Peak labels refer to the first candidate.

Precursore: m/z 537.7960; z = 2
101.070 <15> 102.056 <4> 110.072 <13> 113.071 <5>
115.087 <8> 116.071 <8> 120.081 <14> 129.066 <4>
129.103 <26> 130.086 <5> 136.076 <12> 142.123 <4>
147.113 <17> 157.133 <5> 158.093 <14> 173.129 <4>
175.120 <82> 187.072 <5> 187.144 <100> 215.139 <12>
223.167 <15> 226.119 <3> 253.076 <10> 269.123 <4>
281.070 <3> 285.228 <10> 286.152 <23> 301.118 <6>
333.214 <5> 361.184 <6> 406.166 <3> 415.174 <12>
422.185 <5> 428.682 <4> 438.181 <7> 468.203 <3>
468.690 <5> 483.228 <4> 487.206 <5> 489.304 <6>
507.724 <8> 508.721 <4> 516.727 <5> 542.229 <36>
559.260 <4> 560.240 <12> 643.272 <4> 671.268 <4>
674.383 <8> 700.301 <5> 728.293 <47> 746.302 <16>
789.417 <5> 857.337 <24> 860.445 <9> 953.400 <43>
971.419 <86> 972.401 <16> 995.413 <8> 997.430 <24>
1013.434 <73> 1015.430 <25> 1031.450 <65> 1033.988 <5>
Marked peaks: y1-18 = 129.103; y1-17 = 130.086; y1 = 147.113; a2 = 187.144; b2 = 215.139; y3 = 333.214; y5 = 489.304; y7 = 674.383; y8 = 789.417; y9 = 860.445
Best match: TIADNAGVSVK
How sure: 0.99
Elemental formula: C45H79N13O17
Theoretical neutral mass: 1073.5717 Da
Precursor mass error: +5.4 ppm
Cleavages seen: 6 of 10
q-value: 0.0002
Residues the ladder does not order: T1-I2, N5-A6, G7-V8, S9-V10

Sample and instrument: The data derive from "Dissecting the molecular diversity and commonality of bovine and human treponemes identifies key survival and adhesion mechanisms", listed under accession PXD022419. The sample: material: cell pellet. The digestion used trypsin. Mass spectrometer used: Q Exactive.